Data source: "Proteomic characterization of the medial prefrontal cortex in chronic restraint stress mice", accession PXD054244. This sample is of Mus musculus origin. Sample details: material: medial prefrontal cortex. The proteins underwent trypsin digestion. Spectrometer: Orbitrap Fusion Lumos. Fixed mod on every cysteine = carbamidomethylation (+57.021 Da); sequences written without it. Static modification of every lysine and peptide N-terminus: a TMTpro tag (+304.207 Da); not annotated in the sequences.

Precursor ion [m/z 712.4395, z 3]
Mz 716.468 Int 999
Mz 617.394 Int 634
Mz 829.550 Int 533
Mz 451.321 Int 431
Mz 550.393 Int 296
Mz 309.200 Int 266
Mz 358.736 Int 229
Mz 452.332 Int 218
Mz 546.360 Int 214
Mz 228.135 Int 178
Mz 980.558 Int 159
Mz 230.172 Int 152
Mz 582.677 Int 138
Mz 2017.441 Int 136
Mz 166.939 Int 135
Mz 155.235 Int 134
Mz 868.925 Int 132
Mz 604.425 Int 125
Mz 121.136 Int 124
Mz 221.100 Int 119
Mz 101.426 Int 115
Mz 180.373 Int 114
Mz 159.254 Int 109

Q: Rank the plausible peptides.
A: QLAVLLNVLDSDVK (99%)

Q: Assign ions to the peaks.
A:
716.468  b4+
617.394  b3+
829.550  b5+
451.321  y1+
550.393  y2+
546.360  b2+
228.135  int LN
980.558  y6+

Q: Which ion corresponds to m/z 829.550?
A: You are looking at b5+ at m/z 829.550, which corresponds to the first 5 residues (QLAVL), charge 1+.

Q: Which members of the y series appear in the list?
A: y1, y2 and y6.

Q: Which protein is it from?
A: Dyslexia-associated protein KIAA0319 homolog (Kiaa0319, Q5SZV5), residues 849 to 862; number of other genes with the same peptide: 1.